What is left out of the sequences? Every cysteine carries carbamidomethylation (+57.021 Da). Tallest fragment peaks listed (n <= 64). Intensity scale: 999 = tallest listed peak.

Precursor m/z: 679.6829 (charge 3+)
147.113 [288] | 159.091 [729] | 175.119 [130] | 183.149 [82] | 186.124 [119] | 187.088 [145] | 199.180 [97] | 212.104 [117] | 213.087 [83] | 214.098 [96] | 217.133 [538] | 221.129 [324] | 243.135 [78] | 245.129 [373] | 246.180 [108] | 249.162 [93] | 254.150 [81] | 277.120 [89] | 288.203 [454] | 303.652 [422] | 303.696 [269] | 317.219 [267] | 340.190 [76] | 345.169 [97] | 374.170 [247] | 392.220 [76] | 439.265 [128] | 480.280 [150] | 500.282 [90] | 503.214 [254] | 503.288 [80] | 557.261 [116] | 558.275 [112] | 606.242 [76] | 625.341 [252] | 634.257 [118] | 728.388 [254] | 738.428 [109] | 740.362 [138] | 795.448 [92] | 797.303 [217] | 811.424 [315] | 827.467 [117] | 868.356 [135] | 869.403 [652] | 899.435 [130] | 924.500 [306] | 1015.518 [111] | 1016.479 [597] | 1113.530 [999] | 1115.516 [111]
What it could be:
* GKGPVWWLPFEEMYAVK, very strong, 99%
PTMs: none
Chemical formula: C100H141N21O23S
Calculated monoisotopic mass: 2036.0230 Da
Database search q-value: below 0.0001
Organism: Streptococcus mutans
Observed mass: 2036.027 Da
Identified fragments: 147.11 = y1; 159.09 = Imm-W; 186.12 = b2; 217.13 = int(PF-CO); 245.13 = int(PF); 246.18 = y2; 254.15 = int(GPV); 277.12 = int(FE); 317.22 = y3; 374.17 = int(PFE); 439.27 = b5; 480.28 = y4; 503.21 = int(PFEE); 557.26 = y9^2; 625.34 = b6; 634.26 = int(PFEEM); 740.36 = y6; 811.42 = b7; 869.40 = y7; 924.50 = b8; 1016.48 = y8; 1113.53 = y9

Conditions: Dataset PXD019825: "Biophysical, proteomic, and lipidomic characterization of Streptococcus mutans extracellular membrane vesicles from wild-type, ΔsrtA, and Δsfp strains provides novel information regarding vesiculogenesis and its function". organism=Streptococcus mutans serotype C. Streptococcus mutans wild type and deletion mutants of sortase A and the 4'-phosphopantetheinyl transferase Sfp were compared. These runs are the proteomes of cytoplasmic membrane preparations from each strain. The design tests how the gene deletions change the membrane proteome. Conditions of this sample: material: cytoplasmic membrane; medium: Terleckyj defined medium; genotype: wild type. The digestion used trypsin. The instrument used was Q Exactive HF.